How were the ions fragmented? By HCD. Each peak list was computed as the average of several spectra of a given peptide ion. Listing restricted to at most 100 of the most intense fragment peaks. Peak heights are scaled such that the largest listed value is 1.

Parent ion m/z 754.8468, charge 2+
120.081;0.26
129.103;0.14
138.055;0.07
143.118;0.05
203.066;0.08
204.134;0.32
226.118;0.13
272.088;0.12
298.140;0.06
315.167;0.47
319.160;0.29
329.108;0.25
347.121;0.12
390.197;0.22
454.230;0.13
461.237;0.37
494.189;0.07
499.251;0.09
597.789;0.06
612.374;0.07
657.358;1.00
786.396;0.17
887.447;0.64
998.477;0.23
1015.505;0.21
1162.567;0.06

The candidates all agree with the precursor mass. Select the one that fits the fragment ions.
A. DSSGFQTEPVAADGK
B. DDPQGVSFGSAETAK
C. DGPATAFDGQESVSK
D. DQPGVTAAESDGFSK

DSSGFQTEPVAADGK, candidate A. Matches among the b and y ions: 12 for A, 0 for B, 0 for C and 0 for D.

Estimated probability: 99%
Interpreted peaks: imm(F) (120.08); y1-H2O (129.10); b2 (203.07); y2 (204.13); b3-H2O (272.09); y3 (319.16); b4-H2O (329.11); b4 (347.12); y4 (390.20); internal PVAAD (454.23); y5 (461.24); b5 (494.19); y10-H2O^2+ (499.25); y7 (657.36); y8 (786.40); y9 (887.45); y10-NH3 (998.48); y10 (1015.51); y11 (1162.57)